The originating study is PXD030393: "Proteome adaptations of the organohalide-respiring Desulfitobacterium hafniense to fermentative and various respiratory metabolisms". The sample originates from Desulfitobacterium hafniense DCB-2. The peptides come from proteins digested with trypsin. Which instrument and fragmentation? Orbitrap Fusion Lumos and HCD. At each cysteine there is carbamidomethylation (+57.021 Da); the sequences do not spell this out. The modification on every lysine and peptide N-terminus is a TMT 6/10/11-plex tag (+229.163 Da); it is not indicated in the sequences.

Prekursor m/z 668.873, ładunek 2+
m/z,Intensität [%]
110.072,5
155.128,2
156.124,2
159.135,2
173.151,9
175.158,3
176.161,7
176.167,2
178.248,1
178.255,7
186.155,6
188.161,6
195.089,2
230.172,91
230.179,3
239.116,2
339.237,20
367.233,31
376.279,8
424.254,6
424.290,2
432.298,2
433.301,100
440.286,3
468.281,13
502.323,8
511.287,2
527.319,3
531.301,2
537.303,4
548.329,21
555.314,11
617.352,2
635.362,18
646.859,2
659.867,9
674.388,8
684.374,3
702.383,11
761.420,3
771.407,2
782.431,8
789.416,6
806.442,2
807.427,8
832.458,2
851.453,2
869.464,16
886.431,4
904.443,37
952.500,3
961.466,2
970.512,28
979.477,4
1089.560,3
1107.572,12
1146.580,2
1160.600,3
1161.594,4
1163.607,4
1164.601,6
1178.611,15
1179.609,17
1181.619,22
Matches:
#1 HTSFSN[Deamidated]GK: 99%
Modified residues: deamidation on N6
Calculated mass: 1335.7189 Da
Explained intensity: 73%
Backbone bonds with an ion: 7 of 7
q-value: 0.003
Source protein: Nitrate reductase (napA, B8G227)
Observed mass: 1335.731 Da
Order not shown by the fragments: none
Fragment annotation: 110.072 Imm-H; 230.172 whole tag; 339.237 a1; 367.233 b1; 376.279 y1; 433.301 y2; 440.286 a2; 468.281 b2; 527.319 a3; 531.301 y3-NH3; 537.303 b3-H2O; 548.329 y3; 555.314 b3; 617.352 y4-H2O; 635.362 y4; 659.867 precursor-H2O++; 674.388 a4; 684.374 b4-H2O; 702.383 b4; 761.420 a5; 771.407 b5-H2O; 782.431 y5; 789.416 b5; 851.453 y6-H2O; 869.464 y6; 886.431 b6-H2O; 904.443 b6; 952.500 y7-H2O; 961.466 b7; 970.512 y7